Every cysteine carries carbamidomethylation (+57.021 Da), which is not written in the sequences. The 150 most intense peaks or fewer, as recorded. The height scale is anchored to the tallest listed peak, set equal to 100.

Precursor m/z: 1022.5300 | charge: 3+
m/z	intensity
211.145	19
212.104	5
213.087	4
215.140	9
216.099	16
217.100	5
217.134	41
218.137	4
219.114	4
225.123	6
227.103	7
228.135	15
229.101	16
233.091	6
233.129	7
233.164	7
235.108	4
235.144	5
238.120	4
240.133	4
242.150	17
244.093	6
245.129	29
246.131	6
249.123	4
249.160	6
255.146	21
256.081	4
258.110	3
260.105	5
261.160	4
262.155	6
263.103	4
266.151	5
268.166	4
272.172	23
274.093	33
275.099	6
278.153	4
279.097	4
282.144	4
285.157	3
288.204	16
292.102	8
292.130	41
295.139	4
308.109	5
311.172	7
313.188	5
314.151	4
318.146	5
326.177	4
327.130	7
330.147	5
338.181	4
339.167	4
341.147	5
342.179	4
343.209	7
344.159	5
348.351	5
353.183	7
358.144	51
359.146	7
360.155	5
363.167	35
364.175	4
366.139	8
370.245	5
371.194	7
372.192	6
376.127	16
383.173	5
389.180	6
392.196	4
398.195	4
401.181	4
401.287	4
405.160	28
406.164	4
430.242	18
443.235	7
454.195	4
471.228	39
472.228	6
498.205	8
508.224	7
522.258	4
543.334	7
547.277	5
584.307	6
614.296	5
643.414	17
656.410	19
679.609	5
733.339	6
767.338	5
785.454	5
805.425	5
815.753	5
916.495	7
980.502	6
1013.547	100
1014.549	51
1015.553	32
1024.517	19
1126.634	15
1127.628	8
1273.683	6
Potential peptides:
1. YQALGAELNVLPFCSQFIPMEIISAPR via the M+1 peak - 0.85
Modifications: only the fixed ones; Molecular formula: C140H218N34O39S2; Intensity explained: 48%; Protein's organism: Homo sapiens; Observed mass: 3064.568 Da (M+1 peak); Stretches of unproven order: Y1-Q2, L4-F17, P26-R27
Matched peaks:
- y2, 272.17
- y3, 343.21
- y4, 430.24
- y6, 656.41
- y7, 785.45
- y8, 916.50
- y9, 1013.55
- y10, 1126.63
- b2, 292.13
- b3, 363.17
- y2-NH3, 255.15
- internal ALG, 242.15
- internal GAE, 258.11
- internal QAL, 313.19
- internal PME, 358.14
- internal LGAE, 371.19
- internal CSQ, 376.13
- internal PFC, 405.16
- internal IPME, 471.23
- internal PME 13C, 359.15
- internal PFC 13C, 406.16
- internal IPME 13C, 472.23
- y9 13C, 1014.55
- y9 13C2, 1015.55
- y10 13C, 1127.63

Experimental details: The sample analysed here came from Homo sapiens. Recorded for this sample: material: urinary exosomes. Proteins were subjected to digestion with trypsin. Fragment ions were generated by HCD.